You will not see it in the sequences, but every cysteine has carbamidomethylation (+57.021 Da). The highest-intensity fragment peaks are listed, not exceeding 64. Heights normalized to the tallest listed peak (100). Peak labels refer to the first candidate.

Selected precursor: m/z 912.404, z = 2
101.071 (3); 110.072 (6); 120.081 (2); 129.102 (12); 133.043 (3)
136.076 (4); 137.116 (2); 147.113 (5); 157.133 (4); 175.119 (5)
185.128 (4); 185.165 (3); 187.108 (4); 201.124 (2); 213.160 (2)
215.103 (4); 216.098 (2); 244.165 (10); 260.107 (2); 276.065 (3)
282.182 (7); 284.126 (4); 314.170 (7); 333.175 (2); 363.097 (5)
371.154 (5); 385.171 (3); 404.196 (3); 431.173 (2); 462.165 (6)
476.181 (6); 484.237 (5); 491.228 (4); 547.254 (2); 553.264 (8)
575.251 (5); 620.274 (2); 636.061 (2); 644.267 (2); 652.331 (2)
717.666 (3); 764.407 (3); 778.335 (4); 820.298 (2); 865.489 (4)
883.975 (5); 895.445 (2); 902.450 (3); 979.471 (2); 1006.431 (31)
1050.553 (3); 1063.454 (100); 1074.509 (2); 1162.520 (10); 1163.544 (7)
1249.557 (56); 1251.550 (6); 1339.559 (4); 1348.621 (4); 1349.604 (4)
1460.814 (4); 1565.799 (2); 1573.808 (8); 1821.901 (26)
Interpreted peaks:
- 147.113: y1 +K
- 244.165: y2 +P
- 404.196: y3 +C
- 491.228: y4 +S
- 620.274: y5 +E
- 778.335: y7 +GT
- 1006.431: y9 +PM
- 1063.454: y10 +G
- 1162.520: y11 +V
- 1249.557: y12 +S
- 1348.621: y13 +V
- 201.124: b2 +LS
- 476.181: b4 +DC
- 575.251: b5 +V
- 129.102: y1-H2O
- 644.267: b6-H2O
- 547.254: a5
- 187.108: internal-VS
- 260.107: internal-CV
- 276.065: internal-DC
- 363.097: internal-SDC
- 462.165: internal-SDCV
- 133.043: imm(C(cam))
Peptide: LSDCVSVGPMGTESCPK
Estimated confidence: 99%
PTMs: only the fixed ones; Chemical formula: C73H122N20O28S3; Calculated monoisotopic mass: 1822.7900 Da; Intensity explained: 61%; Backbone bonds with an ion: 12 of 16; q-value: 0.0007; From protein: Docking protein 3 (DOK3, A3R064); Protein positions: 66-82; Organism: Gallus gallus; Precursor neutral mass: 1822.793 Da; Order not shown by the fragments: L1-S2, D3-C4, P9-M10, G11-T12

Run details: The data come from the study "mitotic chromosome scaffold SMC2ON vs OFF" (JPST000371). Biological source: Gallus gallus. Conditions of this sample: material: mitotic chromosome scaffold; silac mix: SMC2 on versus SMC2 off. The peptides result from digestion with trypsin. Spectrometer: LTQ Orbitrap Velos.